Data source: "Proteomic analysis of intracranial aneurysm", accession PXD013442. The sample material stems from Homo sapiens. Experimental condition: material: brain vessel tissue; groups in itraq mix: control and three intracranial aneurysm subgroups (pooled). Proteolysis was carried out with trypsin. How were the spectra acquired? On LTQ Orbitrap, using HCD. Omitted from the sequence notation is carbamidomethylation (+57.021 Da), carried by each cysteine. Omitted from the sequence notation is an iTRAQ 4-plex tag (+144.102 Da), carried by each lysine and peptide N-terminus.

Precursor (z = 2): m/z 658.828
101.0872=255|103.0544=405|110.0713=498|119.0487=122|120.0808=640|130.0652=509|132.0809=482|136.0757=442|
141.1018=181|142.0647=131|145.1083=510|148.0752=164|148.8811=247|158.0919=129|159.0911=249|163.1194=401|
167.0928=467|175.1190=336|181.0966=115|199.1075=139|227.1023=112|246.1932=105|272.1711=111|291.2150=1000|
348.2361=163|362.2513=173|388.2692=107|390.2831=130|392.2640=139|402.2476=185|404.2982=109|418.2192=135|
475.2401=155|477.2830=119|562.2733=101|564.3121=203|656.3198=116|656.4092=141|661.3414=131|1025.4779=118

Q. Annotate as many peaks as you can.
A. {"175.1190": "y1", "418.2192": "y3", "475.2401": "y4", "562.2733": "y5", "661.3414": "y6", "1025.4779": "y10", "656.3198": "b5", "158.0919": "y1-NH3", "120.0808": "Imm-F", "136.0757": "Imm-Y", "159.0911": "Imm-W", "145.1083": "whole tag"}

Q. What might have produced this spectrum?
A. FGSGYVSGWGR - 0.99

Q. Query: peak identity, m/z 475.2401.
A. The ion observed at m/z 475.2401 is y4. It represents the last 4 residues (GWGR), charge 1+.

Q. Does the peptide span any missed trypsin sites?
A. None were missed.